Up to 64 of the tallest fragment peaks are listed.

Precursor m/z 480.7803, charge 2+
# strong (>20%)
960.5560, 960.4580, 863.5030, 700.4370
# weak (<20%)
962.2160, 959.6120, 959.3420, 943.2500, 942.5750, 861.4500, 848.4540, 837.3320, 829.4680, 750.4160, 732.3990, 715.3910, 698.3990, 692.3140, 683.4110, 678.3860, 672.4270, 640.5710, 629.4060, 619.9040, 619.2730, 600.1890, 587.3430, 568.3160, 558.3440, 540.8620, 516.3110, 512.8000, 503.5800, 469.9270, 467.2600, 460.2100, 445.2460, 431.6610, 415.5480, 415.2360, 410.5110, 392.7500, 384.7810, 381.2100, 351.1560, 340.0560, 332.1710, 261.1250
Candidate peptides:
* PYALRVEL - confident
Modifications: none
Monoisotopic mass: 959.5440 Da
Precursor error: +2.1 ppm
Matched intensity: 64%
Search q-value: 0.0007
Source protein: Fibrinogen gamma chain (FGG, P02679)
Protein positions: 269-276
Organism: Homo sapiens
Observed mass: 959.546 Da
Stretches of unproven order: R5-V6
Fragment assignments:
ion	m/z
b2	261.13
b3	332.17
b7++	415.24
b4	445.25
y4	516.31
y5	629.41
a6	672.43
b6-NH3	683.41
b6	700.44
b7	829.47
y7	863.50
prec	960.56

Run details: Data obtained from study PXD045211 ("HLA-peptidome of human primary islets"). The sample was sourced from Homo sapiens. Sample details: material: pancreatic islets; clinical group: non-diabetic donor; treatment: none (untreated); extract: HLA class I-bound peptides (W6/32 immunoprecipitation). Digestion enzyme: none used. Recorded on timsTOF SCP.